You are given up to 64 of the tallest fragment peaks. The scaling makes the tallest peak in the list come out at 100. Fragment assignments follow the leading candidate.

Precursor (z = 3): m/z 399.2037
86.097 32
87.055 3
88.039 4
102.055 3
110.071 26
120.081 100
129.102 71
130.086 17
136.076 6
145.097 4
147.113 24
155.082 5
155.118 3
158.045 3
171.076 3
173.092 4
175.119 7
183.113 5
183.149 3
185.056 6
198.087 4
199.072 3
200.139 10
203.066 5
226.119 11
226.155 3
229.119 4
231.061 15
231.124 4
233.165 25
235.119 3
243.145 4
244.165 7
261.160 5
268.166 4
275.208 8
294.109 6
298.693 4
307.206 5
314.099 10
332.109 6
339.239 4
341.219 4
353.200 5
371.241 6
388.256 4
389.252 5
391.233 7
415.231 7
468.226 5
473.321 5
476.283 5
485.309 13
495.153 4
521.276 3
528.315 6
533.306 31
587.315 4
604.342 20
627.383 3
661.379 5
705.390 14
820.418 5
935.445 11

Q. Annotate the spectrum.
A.
y1	147.113
y2	275.208
y3	389.252
y4	476.283
y5	533.306
y6	604.342
y7	705.390
y7++	353.200
y8	820.418
y9	935.445
y9++	468.226
b2	261.160
y1-H2O	129.102
y1-NH3	130.086
y3-H2O	371.241
y6-NH3	587.315
a2	233.165
internal TA-CO	145.097
internal TA-H2O	155.082
internal TA	173.092
internal N(+0.98)D-CO	203.066
internal LN(+0.98)	229.119
internal N(+0.98)D	231.061
internal NK	243.145
internal N(+0.98)DT-H2O	314.099
internal N(+0.98)DT	332.109
immonium L/I	86.097
immonium N	87.055
immonium D	88.039
immonium F	120.081

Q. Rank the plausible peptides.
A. FLN(+0.98)DTAGSNKK
ID confidence: almost certain
Close rivals: none found

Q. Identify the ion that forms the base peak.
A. The peak at m/z 120.081 belongs to immonium F, i.e. the immonium ion of phenylalanine.

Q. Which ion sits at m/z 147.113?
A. It is y1 at m/z 147.113: the last residue (K), charge 1+.